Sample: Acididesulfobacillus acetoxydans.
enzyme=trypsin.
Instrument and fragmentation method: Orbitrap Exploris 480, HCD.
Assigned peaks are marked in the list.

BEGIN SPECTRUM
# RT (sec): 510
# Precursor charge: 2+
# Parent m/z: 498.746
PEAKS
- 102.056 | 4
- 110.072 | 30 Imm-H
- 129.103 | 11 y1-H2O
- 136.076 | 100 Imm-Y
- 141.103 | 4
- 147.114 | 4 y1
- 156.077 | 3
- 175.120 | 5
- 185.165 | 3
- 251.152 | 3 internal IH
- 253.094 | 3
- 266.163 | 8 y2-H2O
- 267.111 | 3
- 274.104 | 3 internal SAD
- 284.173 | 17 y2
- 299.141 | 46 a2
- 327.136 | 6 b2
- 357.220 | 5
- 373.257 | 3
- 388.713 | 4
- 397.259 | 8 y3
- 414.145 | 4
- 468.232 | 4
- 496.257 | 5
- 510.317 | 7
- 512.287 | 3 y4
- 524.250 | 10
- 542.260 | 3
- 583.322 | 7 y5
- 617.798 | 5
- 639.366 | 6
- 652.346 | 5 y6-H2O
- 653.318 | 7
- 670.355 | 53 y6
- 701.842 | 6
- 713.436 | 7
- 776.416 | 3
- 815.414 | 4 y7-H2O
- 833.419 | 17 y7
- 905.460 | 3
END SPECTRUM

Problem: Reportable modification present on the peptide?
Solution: No, none.

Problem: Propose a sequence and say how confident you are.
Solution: YYSADIHK - 99%
Another precursor seems to contribute: VLKDHEPEHPAAEEEHEHVVR (5+, m/z 498.25): y1 175.120, y3 373.257, y4 510.317, y6 776.416, y7 905.460